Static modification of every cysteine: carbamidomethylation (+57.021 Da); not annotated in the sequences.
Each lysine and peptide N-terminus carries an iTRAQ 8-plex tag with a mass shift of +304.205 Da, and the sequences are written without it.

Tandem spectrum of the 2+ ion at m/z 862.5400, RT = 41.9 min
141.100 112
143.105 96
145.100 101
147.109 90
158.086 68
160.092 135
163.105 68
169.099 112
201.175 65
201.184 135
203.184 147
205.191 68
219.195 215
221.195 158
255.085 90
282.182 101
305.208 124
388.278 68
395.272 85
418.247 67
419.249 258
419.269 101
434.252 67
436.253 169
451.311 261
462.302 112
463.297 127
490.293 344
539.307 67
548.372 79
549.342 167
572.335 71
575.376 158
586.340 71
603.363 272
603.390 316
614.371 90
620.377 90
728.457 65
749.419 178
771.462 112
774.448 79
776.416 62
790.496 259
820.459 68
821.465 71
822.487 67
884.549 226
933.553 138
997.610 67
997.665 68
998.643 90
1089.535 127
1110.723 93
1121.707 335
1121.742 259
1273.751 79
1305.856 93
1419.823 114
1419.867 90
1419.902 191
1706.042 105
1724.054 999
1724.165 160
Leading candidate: NALPALLIYK
Posterior probability: 90%
Modified residues: only the fixed ones
Elemental formula: C68[13C]14H138N18[15N]2O19
Error: -11.8 ppm
Intensity explained: 31%
Bond coverage: 8 of 9
From protein: Phosducin-like protein (Pdcl, Q9DBX2)
Taxon: Mus musculus
Observed mass: 1723.065 Da
Order not fixed by the main ion series: P4-A5
Identified fragments:
282.182 → internal-ALP
305.208 → intact tag
419.249 → b1+
451.311 → y1+
462.302 → a2+
490.293 → b2+
575.376 → a3+
586.340 → b3-NH3+
603.363 → b3+
614.371 → y2+
771.462 → b5+
884.549 → b6+
997.610 → b7+
1110.723 → b8+
1121.707 → y7+
1273.751 → b9+
1305.856 → y9+

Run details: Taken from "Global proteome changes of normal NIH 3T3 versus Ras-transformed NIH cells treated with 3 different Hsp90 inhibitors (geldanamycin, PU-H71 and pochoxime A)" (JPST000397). Organism of origin: Mus musculus. The sample: material: cultured fibroblast cells; time: 24 h treatment; medium: DMEM with 10% fetal bovine serum; mixed in run: normal NIH-3T3 and Ras-transformed NIH-3T3 cells treated with vehicle (DMSO), geldanamycin, PU-H71 or pochoxime A. Enzyme used for proteolysis: trypsin. Acquisition instrument: TripleTOF 5600.